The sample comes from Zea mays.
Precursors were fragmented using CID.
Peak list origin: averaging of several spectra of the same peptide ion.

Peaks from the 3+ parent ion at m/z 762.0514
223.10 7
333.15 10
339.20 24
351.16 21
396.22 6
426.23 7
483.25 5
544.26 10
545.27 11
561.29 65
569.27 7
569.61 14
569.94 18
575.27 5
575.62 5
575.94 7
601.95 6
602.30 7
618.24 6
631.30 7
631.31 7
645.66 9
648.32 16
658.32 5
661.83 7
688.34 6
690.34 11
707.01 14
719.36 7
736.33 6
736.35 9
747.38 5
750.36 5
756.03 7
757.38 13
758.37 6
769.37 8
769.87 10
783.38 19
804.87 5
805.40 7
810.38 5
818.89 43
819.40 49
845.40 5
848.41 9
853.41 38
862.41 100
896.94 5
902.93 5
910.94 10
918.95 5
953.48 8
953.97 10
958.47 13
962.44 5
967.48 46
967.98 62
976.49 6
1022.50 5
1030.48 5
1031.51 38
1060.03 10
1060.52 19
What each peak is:
y2 +GF 223.10
y3 +Q 351.16
y5 +PL 561.29
y6 +S 648.32
y7 +A 719.36
b6 757.38
b11++ 661.83
b12++ +G 690.34
b13++ +W 783.38
b14++ +A 818.89
b15++ +S 862.41
b16++ +P 910.94
b17++ +L 967.48
b18++ +Q 1031.51
y3-H2O 333.15
y5-NH3 544.26
y6-NH3 631.30
b14-NH3++ 810.38
b15-H2O++ 853.41
b17-H2O++ 958.47
b18-H2O++ 1022.50
parent-H2O+++ 756.03
internal PLQ 339.20
internal PLQG 396.22
internal SPLQ 426.23
b6 iso1 758.37
b14++ iso1 819.40
b17++ iso1 967.98
Candidate peptides:
* VDKEWVHVLSEGWASPLQGF: 0.99
Mods: none
Formula: C107H154N26O30
Bond coverage: 9 of 19
Order taken from the database: V1-V6, H7-E11, G19-F20